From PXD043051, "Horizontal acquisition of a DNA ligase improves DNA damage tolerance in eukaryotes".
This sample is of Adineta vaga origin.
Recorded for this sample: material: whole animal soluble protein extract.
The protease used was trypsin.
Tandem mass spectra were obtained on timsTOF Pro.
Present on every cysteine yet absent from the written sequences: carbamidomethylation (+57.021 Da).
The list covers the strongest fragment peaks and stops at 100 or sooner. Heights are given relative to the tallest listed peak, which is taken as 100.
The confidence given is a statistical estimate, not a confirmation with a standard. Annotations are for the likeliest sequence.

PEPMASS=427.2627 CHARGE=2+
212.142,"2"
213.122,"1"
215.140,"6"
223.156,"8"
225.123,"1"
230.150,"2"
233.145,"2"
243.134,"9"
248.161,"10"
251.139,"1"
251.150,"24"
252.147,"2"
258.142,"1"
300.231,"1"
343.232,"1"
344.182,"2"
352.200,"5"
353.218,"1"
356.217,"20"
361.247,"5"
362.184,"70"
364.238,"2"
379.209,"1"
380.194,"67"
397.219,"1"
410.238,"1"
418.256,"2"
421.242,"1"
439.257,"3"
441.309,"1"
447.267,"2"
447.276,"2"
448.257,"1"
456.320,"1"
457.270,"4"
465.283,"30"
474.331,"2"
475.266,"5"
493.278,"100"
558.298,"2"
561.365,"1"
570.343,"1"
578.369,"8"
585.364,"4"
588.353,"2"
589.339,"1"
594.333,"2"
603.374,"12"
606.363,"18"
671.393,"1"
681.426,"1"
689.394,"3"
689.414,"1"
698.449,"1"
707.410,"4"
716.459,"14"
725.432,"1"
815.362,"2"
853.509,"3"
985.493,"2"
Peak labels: y2 = 248.161, y3 = 361.247, y4 = 474.331, y5 = 603.374, y6 = 716.459, b2 = 251.150, b3 = 380.194, b4 = 493.278, b5 = 606.363, b6 = 707.410, y2-18 = 230.150, y3-18 = 343.232, y4-18 = 456.320, y5-18 = 585.364, y6-18 = 698.449, b3-18 = 362.184, b4-18 = 475.266, b5-18 = 588.353, b6-18 = 689.394, a2 = 223.156, a3 = 352.200, a4 = 465.283, a5 = 578.369, precursor-18^2 = 418.256, internal LT = 215.140, internal IE-18 = 225.123, internal IE = 243.134, internal IEI = 356.217, internal EILT = 457.270
Best match: HIEILTK
Confidence: leaning
Also possible: HLELLTK [doubtful]
The sequence fits with Ile and with Leu.